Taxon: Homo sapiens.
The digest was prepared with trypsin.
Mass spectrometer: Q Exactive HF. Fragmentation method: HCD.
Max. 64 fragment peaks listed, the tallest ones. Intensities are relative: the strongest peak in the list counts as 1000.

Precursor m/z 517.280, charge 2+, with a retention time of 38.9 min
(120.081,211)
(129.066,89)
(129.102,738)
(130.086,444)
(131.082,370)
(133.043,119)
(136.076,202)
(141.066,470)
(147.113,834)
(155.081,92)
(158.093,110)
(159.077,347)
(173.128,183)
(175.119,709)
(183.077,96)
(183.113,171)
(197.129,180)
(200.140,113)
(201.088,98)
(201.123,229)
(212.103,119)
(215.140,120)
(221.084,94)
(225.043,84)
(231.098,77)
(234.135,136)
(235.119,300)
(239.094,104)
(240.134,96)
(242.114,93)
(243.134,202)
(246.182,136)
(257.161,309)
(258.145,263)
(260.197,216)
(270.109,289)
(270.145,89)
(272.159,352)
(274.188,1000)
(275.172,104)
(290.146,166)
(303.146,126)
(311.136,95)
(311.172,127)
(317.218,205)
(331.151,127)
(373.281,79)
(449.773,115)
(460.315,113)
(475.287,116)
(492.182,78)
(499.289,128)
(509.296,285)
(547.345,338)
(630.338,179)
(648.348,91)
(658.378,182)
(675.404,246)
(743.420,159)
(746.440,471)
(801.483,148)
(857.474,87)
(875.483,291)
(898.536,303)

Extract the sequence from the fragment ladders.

The neutral mass calculated from the precursor m/z 517.280 and charge 2+ is 1032.545 Da.

y series, C-terminal end first, starting from the mass of water plus a proton (19.018):
y1 147.113: +128.095 = K
y2 260.197: +113.084 = L/I
y3 373.281: +113.084 = L/I
y4 460.315: +87.034 = S
y5 547.345: +87.030 = S
y6 675.404: +128.059 = Q
y7 746.440: +71.036 = A
y8 875.483: +129.043 = E
Whole peptide (MH+) minus the last y ion: 158.07 = perhaps A + S, or G + T (order unknown)

Partial sequence: [gap 158.07]EAQSSLLK. I and L are not distinguished.

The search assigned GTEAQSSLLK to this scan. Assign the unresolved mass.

GT accounts for the 158.07 gap (calc. 158.069).
Its calculated mass is 1032.545 Da, and the precursor gives 1032.545.

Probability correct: 0.99
Interpreted peaks: 147.113 = y(1) +K, 260.197 = y(2) +L, 373.281 = y(3) +L, 460.315 = y(4) +S, 547.345 = y(5) +S, 675.404 = y(6) +Q, 746.440 = y(7) +A, 875.483 = y(8) +E, 159.077 = b(2) +GT, 129.102 = y(1)-H2O, 130.086 = y(1)-NH3, 658.378 = y(6)-NH3, 857.474 = y(8)-H2O, 141.066 = b(2)-H2O, 270.109 = b(3)-H2O, 131.082 = a(2)